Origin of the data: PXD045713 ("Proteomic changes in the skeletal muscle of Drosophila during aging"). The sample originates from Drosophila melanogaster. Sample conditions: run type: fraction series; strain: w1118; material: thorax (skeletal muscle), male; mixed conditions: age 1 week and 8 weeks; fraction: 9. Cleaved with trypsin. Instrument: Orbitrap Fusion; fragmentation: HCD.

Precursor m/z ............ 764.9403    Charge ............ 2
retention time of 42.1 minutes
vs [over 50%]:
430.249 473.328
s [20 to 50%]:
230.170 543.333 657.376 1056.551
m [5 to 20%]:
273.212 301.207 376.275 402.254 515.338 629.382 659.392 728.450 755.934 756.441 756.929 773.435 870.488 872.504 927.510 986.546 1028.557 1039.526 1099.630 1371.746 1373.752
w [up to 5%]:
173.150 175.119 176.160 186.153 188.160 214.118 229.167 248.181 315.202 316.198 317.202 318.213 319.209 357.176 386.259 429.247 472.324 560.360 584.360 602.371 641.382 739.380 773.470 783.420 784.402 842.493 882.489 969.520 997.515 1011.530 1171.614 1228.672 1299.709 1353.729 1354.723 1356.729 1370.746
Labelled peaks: 376.28: y1 +K[TMT6plex]; 473.33: y2 +P; 602.37: y3 +E; 659.39: y4 +G; 773.44: y5 +N; 872.50: y6 +V; 986.55: y7 +N; 1099.63: y8 +I; 1228.67: y9 +E; 301.21: b1 +[TMT6plex]-A; 430.25: b2 +E; 543.33: b3 +I; 657.38: b4 +N; 756.44: b5 +V; 870.49: b6 +N; 927.51: b7 +G; 1056.55: b8 +E; 584.36: y3-18; 641.38: y4-18; 969.52: y7-17; 1039.53: b8-17; 273.21: a1; 402.25: a2; 515.34: a3; 629.38: a4; 728.45: a5; 842.49: a6; 1028.56: a8; 755.93: precursor-18(2+); 214.12: int NV; 357.18: int EIN; 230.17: cleaved tag
Putative peptide: [TMT6plex]-AEINVNGEPK[TMT6plex]
Match confidence: 0.99
Modifications: a TMT 6/10/11-plex tag on the N-terminus and a TMT 6/10/11-plex tag on K10 | Theoretical neutral mass: 1527.8663 Da | Precursor mass error: -0.1 ppm | Share of listed intensity explained: 84% | Cleavages seen: 9 of 9 | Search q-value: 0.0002 | Precursor neutral mass: 1527.866 Da | Residues whose order the peaks leave open: none